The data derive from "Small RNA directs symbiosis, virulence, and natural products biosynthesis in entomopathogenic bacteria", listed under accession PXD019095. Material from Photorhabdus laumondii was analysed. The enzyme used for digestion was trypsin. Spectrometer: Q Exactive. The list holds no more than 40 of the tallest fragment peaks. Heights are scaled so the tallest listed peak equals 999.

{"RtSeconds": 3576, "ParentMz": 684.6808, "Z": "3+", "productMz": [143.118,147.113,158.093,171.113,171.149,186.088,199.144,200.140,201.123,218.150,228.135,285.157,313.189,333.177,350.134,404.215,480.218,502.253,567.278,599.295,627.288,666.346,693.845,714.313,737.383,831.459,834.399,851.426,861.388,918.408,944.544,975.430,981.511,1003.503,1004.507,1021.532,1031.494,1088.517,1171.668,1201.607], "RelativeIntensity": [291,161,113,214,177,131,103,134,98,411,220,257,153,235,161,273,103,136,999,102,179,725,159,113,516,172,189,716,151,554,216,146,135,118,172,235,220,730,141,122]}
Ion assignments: 143.118 [internal-GL-CO], 147.113 [y1], 158.093 [internal-NA-CO], 171.113 [internal-GL], 186.088 [internal-NA], 200.140 [a2], 201.123 [y2-NH3], 218.150 [y2], 228.135 [b2], 285.157 [internal-GLN], 333.177 [y3], 350.134 [internal-YAD], 404.215 [y4], 480.218 [b4], 567.278 [y5], 599.295 [a5], 627.288 [b5], 666.346 [y6], 693.845 [b13^2+], 737.383 [y7], 834.399 [y8-NH3], 851.426 [y8], 861.388 [b7], 918.408 [b8], 1003.503 [a9], 1004.507 [y10-NH3], 1021.532 [y10], 1031.494 [b9], 1088.517 [b10], 1201.607 [b11]
Peptide matches:
1. LNDHFSFGLGLNAVYADAK	0.99
Molecular formula: C94H138N24O28
Mass error: +4.5 ppm
Share of listed intensity explained: 85%
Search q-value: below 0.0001
Measured neutral mass: 2051.021 Da